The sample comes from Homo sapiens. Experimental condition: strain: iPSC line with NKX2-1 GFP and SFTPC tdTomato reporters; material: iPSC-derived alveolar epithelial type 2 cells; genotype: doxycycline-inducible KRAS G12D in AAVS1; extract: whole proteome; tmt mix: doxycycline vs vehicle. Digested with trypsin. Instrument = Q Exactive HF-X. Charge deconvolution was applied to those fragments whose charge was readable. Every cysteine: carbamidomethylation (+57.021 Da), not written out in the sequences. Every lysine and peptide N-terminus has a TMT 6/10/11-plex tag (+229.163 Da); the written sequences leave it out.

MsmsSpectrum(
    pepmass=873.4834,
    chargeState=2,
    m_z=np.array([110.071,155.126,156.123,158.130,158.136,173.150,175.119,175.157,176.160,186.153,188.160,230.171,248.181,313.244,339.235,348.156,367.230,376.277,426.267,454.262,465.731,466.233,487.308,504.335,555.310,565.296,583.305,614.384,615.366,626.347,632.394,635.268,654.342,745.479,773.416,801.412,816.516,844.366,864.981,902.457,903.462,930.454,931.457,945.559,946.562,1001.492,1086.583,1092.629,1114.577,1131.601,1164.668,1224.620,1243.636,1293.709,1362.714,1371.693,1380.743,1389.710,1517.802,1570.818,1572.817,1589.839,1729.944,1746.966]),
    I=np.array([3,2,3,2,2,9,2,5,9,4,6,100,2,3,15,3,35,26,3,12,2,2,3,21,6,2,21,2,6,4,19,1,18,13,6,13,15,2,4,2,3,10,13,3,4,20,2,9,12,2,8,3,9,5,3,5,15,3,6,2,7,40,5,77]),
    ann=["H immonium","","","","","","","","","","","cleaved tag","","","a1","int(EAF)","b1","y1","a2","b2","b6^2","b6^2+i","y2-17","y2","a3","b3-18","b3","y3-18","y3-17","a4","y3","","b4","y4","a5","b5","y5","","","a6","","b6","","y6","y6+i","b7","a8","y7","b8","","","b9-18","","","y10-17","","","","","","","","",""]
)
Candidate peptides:
- HSEAFEALQQK, confident, 99%
Monoisotopic mass: 1744.9514 Da; Cleavages seen: 10 of 10; Protein match: Cytoskeleton-associated protein 4 (CKAP4, Q07065); Position in protein: 395-405